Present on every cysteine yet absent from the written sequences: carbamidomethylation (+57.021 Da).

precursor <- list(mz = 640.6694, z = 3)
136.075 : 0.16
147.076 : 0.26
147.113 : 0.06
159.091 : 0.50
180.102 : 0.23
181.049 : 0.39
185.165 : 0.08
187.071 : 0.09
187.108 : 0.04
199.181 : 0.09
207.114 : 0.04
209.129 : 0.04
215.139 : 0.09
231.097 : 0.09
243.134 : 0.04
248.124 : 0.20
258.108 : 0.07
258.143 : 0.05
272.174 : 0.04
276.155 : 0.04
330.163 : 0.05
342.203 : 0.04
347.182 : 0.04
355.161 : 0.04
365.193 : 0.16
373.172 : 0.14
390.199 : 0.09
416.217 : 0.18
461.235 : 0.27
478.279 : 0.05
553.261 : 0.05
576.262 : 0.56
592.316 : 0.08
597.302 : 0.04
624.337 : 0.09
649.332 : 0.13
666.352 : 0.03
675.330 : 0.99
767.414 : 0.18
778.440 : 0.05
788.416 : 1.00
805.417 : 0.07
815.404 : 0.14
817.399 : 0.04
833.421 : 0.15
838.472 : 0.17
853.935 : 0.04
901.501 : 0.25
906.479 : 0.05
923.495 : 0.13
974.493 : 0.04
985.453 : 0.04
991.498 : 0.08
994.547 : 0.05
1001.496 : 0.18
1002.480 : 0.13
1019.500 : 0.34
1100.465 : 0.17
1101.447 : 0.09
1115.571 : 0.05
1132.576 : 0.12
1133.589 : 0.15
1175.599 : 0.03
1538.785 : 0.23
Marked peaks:
147.113	y1
276.155	y2
390.199	y3
461.235	y4
576.262	y5
675.330	y6
788.416	y7
901.501	y8
365.193	b3
478.279	b4
592.316	b5
649.332	b6
833.421	b8
1019.500	b9
1132.576	b10
258.143	y2-H2O
373.172	y3-NH3
1538.785	y14-NH3
347.182	b3-H2O
815.404	b8-H2O
1001.496	b9-H2O
1002.480	b9-NH3
1115.571	b10-NH3
187.071	internal DA
159.091	immonium W
1133.589	b10 13C
Assignment: LNHINGPSWLIVDANEK
ID confidence: 99%
Modified residues: none | Elemental formula: C86H134N24O26 | Cleavages seen: 13 of 16 | From protein: Amine oxidase domain-containing protein (SMACR_02507, A0A8S8ZV60) | Residues: 24-40 | Species: Sordaria macrospora

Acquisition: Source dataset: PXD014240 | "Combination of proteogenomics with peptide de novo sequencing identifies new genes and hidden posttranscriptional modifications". Taxon: Sordaria macrospora. The sample: strain: R19027 (wild type); genotype: wild type; genome: PRJNA391581; material: mycelium; time: 7 days; medium: BMM liquid medium; method: trypsin digestion, pH 8. Digestion: trypsin.